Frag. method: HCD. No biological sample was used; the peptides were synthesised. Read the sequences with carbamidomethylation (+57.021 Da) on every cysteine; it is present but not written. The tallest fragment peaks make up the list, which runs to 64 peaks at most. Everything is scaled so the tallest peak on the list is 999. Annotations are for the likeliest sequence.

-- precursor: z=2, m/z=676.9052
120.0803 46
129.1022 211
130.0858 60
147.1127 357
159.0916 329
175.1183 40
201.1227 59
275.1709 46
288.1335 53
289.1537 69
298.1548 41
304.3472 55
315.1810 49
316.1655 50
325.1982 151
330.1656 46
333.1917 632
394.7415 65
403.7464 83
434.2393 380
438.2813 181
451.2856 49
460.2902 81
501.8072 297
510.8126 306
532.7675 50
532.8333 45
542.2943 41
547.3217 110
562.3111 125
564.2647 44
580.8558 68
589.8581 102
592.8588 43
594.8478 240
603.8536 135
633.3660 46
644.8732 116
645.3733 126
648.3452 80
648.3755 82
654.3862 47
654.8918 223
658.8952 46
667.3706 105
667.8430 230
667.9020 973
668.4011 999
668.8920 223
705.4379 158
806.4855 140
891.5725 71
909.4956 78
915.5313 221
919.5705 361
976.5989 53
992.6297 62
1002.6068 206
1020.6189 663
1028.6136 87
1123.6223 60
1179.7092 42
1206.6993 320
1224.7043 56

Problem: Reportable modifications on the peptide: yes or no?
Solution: No.

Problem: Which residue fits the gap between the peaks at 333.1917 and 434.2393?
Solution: A residue mass of 101.0477, that of threonine (T), matches the observed gap of 101.0476.

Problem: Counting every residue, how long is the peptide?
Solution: The peptide has 12 residues.

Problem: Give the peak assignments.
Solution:
| m/z | ion |
|---|---|
| 668.4011 | parent-H2O^2+i |
| 667.9020 | parent-H2O^2 |
| 1020.6189 | b10 |
| 333.1917 | y2 |
| 434.2393 | y3 |
| 919.5705 | b9 |
| 147.1127 | y1 |
| 159.0916 | Imm-W |
| 1206.6993 | b11 |
| 510.8126 | b10^2 |
| 501.8072 | b10-H2O^2 |
| 594.8478 | b11-H2O^2 |
| 915.5313 | y8 |
| 129.1022 | y1-H2O |
| 1002.6068 | b10-H2O |
| 438.2813 | b4 |
| 705.4379 | b7 |
| 325.1982 | b3 |
| 806.4855 | b8 |
| 603.8536 | b11^2 |
| 547.3217 | y4 |
| 1028.6136 | y9 |
| 403.7464 | b8^2 |
| 648.3755 | y5 |
| 460.2902 | b9^2 |
| 891.5725 | a9 |
| 394.7415 | b8-H2O^2 |
| 992.6297 | a10 |
| 130.0858 | y1-NH3 |
| 288.1335 | TW internal |
| 316.1655 | y2-NH3 |
| 451.2856 | b9-H2O^2 |
| 315.1810 | y2-H2O |
| 592.8588 | y10^2 |

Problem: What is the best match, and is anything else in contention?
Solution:
#1 PARIPGLTLTWK - 99%

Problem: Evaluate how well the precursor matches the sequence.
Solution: Calculated m/z: 676.9061; error: -1.3 ppm.

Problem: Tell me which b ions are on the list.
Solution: b3, b4, b7, b8, b9, b10 and b11.

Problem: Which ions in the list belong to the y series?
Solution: y1, y2, y3, y4, y5, y8, y9 and y10.